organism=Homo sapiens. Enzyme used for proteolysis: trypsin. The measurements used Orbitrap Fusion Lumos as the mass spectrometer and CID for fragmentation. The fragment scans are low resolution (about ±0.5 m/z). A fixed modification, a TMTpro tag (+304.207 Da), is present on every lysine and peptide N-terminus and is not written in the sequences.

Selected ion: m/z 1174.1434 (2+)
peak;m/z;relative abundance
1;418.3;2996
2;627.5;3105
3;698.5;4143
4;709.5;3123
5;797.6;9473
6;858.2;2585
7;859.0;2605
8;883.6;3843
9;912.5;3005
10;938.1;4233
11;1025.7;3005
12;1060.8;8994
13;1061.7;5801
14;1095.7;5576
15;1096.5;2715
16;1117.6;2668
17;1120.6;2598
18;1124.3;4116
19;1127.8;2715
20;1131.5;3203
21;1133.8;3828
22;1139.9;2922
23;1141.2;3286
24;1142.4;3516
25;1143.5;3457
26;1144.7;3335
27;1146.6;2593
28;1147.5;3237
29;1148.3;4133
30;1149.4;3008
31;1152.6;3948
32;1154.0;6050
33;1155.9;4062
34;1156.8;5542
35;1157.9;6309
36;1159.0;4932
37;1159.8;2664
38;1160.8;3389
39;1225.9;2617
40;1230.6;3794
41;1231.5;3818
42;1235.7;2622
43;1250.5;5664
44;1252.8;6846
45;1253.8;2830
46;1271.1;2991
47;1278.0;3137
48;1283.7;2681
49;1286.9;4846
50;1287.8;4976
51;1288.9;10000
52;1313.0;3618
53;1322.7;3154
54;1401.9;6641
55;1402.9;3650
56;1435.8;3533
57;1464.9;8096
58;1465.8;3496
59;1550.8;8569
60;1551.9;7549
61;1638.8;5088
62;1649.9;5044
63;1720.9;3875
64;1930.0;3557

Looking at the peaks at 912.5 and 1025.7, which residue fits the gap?
The step is 113.2; leucine or isoleucine (L/I) has residue mass 113.1 and matches it.

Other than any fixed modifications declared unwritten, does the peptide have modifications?
No, nothing to report.

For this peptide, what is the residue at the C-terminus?
Arginine [R].

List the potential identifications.
LYQSSPDQVIDVAPELLR (99%)

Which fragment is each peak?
{"418.3": "b1", "627.5": "y5", "698.5": "y6", "709.5": "b3", "797.6": "y7", "883.6": "b5", "912.5": "y8", "1025.7": "y9", "1095.7": "b7", "1235.7": "y11-NH3", "1252.8": "y11", "1253.8": "y11 M+1", "1322.7": "b9", "1435.8": "b10", "1464.9": "y13", "1465.8": "y13 M+1", "1550.8": "b11", "1551.9": "y14", "1638.8": "y15", "1649.9": "b12", "1720.9": "b13", "1930.0": "y17"}

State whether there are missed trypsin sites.
None.

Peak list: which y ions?
y5, y6, y7, y8, y9, y11, y13, y14, y15 and y17.

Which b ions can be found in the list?
b1, b3, b5, b7, b9, b10, b11, b12 and b13.

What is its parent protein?
Importin-4 (IPO4, Q8TEX9), residues 1008 to 1025.